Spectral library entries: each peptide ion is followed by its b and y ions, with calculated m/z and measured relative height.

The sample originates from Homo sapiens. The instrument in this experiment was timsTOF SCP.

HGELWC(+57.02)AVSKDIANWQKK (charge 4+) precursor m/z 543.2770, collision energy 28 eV
275.208 0.13 [y2]
312.150 0.24 [b5 2+]
324.130 1.00 [b3]
352.198 0.23 [y5 2+]
403.266 0.19 [y3]
437.214 0.40 [b4]
444.259 0.16 [y7 2+]
501.772 0.26 [y8 2+]
565.819 0.16 [y9 2+]
589.346 0.33 [y4]
609.336 0.28 [y10 2+]
623.294 0.40 [b5]
642.296 0.27 [b11 2+]
658.870 0.21 [y11 2+]
694.388 0.07 [y12 2+]
698.838 0.15 [b12 2+]
703.389 0.24 [y5]
774.404 0.14 [y13 2+]
774.426 0.12 [y6]
783.324 0.16 [b6]
854.361 0.21 [b7]
887.510 0.15 [y7]
1002.537 0.12 [y8]
1217.664 0.06 [y10]

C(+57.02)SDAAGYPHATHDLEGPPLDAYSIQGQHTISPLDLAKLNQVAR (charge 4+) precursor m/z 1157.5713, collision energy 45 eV
434.134 0.28 [b4]
473.283 0.54 [y4]
587.326 0.50 [y5]
669.399 0.25 [y12 2+]
692.273 0.47 [b13 2+]
748.815 1.00 [b14 2+]
841.847 0.27 [b16 2+]
890.373 0.56 [b17 2+]
899.542 0.09 [y8]
959.368 0.12 [b9]
1052.955 0.59 [b20 2+]

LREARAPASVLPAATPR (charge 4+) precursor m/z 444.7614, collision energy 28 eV
270.192 0.61 [b2]
272.172 0.26 [y2]
306.677 0.47 [y6 2+]
313.690 1.00 [b5 2+]
349.209 0.70 [b6 2+]
373.219 0.52 [y3]
399.235 0.45 [b3]
433.254 0.76 [b8 2+]
444.257 0.72 [y4]
456.269 0.44 [y9 2+]
470.272 0.44 [b4]
476.770 0.86 [b9 2+]
515.294 0.87 [y5]
526.304 0.50 [b10 2+]
582.846 0.46 [b11 2+]
612.346 0.94 [y6]
626.373 0.26 [b5]
666.891 0.39 [b13 2+]
725.430 0.49 [y7]

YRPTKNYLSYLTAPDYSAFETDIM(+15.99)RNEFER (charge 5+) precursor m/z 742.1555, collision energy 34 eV
320.172 0.92 [b2]
451.230 0.42 [y3]
462.240 0.57 [b7 2+]
518.272 0.49 [b4]
518.782 0.83 [b8 2+]
562.298 0.99 [b9 2+]
643.830 0.63 [b10 2+]
663.809 0.69 [y10 2+]
694.315 0.37 [y5]
700.372 0.82 [b11 2+]
728.330 0.69 [y11 2+]
750.896 0.50 [b12 2+]
760.410 0.37 [b6]
786.414 1.00 [b13 2+]
801.865 0.78 [y12 2+]
837.383 0.19 [y13 2+]
850.417 0.18 [y6]
880.899 0.69 [y14 2+]
892.454 0.48 [b15 2+]
962.431 0.44 [y15 2+]
1017.502 0.51 [b17 2+]
1036.557 0.23 [b8]
1286.653 0.47 [b10]

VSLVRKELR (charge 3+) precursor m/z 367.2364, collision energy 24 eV
288.203 0.30 [y2]
351.224 0.35 [y5 2+]
400.759 0.33 [y6 2+]
417.246 0.11 [y3]
457.301 0.35 [y7 2+]
500.817 1.00 [y8 2+]
545.341 0.33 [y4]
701.442 0.18 [y5]

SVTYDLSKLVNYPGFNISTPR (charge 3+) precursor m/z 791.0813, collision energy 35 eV
272.172 0.25 [y2]
288.155 0.24 [b3]
373.219 0.26 [y3]
451.219 0.30 [b4]
460.251 0.18 [y4]
494.764 1.00 [y9 2+]
504.274 0.27 [b9 2+]
553.808 0.04 [b10 2+]
566.246 0.18 [b5]
573.336 0.18 [y5]
576.296 0.41 [y10 2+]
610.830 0.50 [b11 2+]
679.330 0.27 [b6]
687.378 0.30 [y6]
692.361 0.42 [b12 2+]
766.362 0.05 [b7]
769.398 0.22 [b14 2+]
803.441 0.26 [y14 2+]
834.447 0.31 [y7]
846.957 0.25 [y15 2+]
891.468 0.60 [y8]
894.457 0.20 [b8]
899.954 0.43 [b16 2+]
903.499 0.26 [y16 2+]
956.496 0.25 [b17 2+]
961.013 0.20 [y17 2+]
988.521 0.36 [y9]
1007.541 0.23 [b9]
1042.544 0.21 [y18 2+]
1093.068 0.15 [y19 2+]
1151.584 0.09 [y10]
1220.652 0.21 [b11]
1265.627 0.04 [y11]
1383.715 0.14 [b12]

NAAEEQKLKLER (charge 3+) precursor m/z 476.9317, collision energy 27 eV
304.162 0.45 [y2]
386.167 0.20 [b4]
393.763 0.42 [y6 2+]
417.246 0.68 [y3]
457.793 0.46 [y7 2+]
522.314 0.55 [y8 2+]
545.341 0.39 [y4]
586.835 0.42 [y9 2+]
622.354 1.00 [y10 2+]
627.838 0.49 [b11 2+]
657.872 0.43 [y11 2+]
658.425 0.87 [y5]
771.363 0.15 [b7]
786.520 0.19 [y6]
914.578 0.25 [y7]
1043.621 0.31 [y8]

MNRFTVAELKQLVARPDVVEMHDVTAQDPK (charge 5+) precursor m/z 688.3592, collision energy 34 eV
244.166 1.00 [y2]
325.658 0.24 [b5 2+]
359.193 0.05 [y3]
375.192 0.19 [b6 2+]
402.192 0.17 [b3]
487.251 0.13 [y4]
505.749 0.38 [y9 2+]
549.260 0.09 [b4]
558.288 0.10 [y5]
571.269 0.23 [y10 2+]
595.821 0.11 [b10 2+]
650.308 0.34 [b5]
659.336 0.17 [y6]
659.850 0.16 [b11 2+]
716.392 0.17 [b12 2+]
749.376 0.19 [b6]
758.404 0.21 [y7]
820.413 0.18 [b7]
873.431 0.14 [y8]
949.456 0.28 [b8]
954.468 0.13 [y17 2+]
985.536 0.12 [b17 2+]
1004.002 0.23 [y18 2+]
1010.490 0.07 [y9]
1062.540 0.06 [b9]
1149.125 0.03 [b20 2+]

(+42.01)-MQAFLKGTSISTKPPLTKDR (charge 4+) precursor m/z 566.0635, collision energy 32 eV
302.117 0.57 [b2]
365.216 0.10 [y6 2+]
413.743 0.64 [y7 2+]
519.289 0.86 [y4]
520.222 0.33 [b4]
560.297 1.00 [b10 2+]
729.425 0.77 [y6]
750.923 0.76 [y14 2+]
826.478 0.69 [y7]